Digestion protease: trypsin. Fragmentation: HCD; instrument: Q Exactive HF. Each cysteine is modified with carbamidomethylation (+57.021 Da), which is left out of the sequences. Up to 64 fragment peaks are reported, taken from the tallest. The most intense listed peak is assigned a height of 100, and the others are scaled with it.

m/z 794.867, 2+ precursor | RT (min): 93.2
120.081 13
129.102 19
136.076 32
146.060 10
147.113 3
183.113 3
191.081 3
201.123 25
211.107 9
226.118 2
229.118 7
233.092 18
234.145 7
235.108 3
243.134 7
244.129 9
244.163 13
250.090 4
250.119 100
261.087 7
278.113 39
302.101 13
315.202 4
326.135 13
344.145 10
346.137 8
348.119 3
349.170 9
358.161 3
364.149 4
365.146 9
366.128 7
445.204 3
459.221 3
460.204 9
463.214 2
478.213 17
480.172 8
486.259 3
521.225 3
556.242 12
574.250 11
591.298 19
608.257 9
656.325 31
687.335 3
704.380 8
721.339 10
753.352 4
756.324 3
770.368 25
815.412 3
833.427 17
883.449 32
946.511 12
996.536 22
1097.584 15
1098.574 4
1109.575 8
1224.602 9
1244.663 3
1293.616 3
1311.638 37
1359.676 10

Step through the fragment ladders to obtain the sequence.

The precursor has m/z 794.867 and charge 2+, which gives a neutral mass of 1587.719 Da.

y series, C-terminal end first, starting from the mass of water plus a proton (19.018):
y2 234.145: +215.127 = a gap that may be K + S (this step gives no order)
y3 349.170: +115.025 = D
y4 478.213: +129.043 = E
y5 591.298: +113.085 = L/I
y6 704.380: +113.082 = L/I
y7 833.427: +129.047 = E
y8 946.511: +113.084 = L/I
y9 1109.575: +163.064 = Y
y10 1224.602: +115.027 = D
y11 1311.638: +87.036 = S
Gap between the last y ion and the whole peptide (MH+): 277.09 = a gap that may be N + Y (this step gives no order)

b series | from N-terminus | start H+ (1.007):
b2 278.113: +277.106 = a gap that may be N + Y (this step gives no order)
b3 365.146: +87.033 = S
b4 480.172: +115.026 = D
b6 756.324: +276.152 = a gap that may be L/I + Y (this step gives no order)

Partial sequence: <gap 277.106>SDYLELLED<gap 215.127>. L is written for L/I.

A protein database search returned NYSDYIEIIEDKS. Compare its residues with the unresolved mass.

NY accounts for the 277.106 gap (calc. 277.106).
KS accounts for the 215.127 gap (calc. 215.127).
Its calculated mass is 1587.730 Da, and the precursor gives 1587.719.

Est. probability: 90%
Peak annotations: 136.08: imm Y, 234.15: y2, 243.13: internal IE, 244.13: internal DK, 250.12: a2, 261.09: b2-NH3, 278.11: b2, 348.12: b3-NH3, 349.17: y3, 358.16: internal IED, 365.15: b3, 366.13: internal YSD, 460.20: y4-H2O, 478.21: y4, 480.17: b4, 486.26: internal IEDK, 521.23: internal DYIE, 591.30: y5, 656.33: y11²⁺, 704.38: y6, 756.32: b6, 815.41: y7-H2O, 833.43: y7, 946.51: y8, 1109.58: y9, 1224.60: y10, 1293.62: y11-H2O, 1311.64: y11
Another precursor seems to contribute: EVDFTLLNPEDAPK, 2+, precursor 794.40. Ions: 147.11: y1, 229.12: b2, 244.16: y2, 315.20: y3, 344.15: b3, 770.37: y7, 883.45: y8, 996.54: y9, 1097.58: y10, 1359.68: y12